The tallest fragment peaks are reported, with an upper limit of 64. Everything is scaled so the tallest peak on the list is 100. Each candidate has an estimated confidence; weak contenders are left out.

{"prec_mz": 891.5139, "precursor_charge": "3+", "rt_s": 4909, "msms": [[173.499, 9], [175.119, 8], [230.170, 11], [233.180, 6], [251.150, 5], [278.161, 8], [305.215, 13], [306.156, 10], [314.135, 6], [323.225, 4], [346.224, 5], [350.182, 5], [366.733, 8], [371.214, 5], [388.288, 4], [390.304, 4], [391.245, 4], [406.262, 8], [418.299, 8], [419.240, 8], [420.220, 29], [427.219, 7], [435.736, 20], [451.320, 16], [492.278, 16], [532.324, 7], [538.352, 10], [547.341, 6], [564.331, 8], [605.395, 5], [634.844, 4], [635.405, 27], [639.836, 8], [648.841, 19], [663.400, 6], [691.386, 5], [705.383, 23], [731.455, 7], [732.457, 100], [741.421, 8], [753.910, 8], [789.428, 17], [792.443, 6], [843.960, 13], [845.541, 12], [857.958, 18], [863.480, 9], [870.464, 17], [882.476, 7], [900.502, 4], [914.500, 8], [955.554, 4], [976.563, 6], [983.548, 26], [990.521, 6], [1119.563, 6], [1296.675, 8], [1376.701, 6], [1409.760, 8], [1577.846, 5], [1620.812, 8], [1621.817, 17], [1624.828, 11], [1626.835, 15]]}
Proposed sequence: (tmtpro)-LEGHELPSELPAHLLPPSK(tmtpro) (almost certain, 99%)
Monoisotopic mass: 2671.5194 Da | Intensity explained: 65% | Bond coverage: 15 of 18 | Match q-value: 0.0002 | Source protein: EH domain-containing protein 3 (Ehd3, Q8R491) | Location: 512-530 | Measured neutral mass: 2671.520 Da | Order taken from the database: G3-H4, P7-E9
Ion assignments: 251.150 is HL internal, 305.215 is tag ion, 306.156 is PAH internal, 314.135 is PSE internal, 366.733 is y4 2+, 371.214 is b4 2+, 390.304 is a1, 418.299 is b1, 419.240 is LPAH internal, 427.219 is ELPS internal, 435.736 is b5 2+, 451.320 is y1, 492.278 is b6 2+, 532.324 is PAHLL internal, 538.352 is y2, 547.341 is b2, 635.405 is y3, 639.836 is b9-H2O 2+, 648.841 is b9 2+, 705.383 is b10 2+, 732.457 is y4, 741.421 is b4, 753.910 is b11 2+, 789.428 is b12 2+, 845.541 is y5, 857.958 is b13 2+, 870.464 is b5, 914.500 is b14 2+, 955.554 is a6, 983.548 is b6, 1296.675 is b9, 1409.760 is b10, 1577.846 is b12

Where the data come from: Source species: Rattus norvegicus. Sample conditions: material: whole brain. The digestion used trypsin. MS/MS on Orbitrap Fusion, fragmentation by HCD.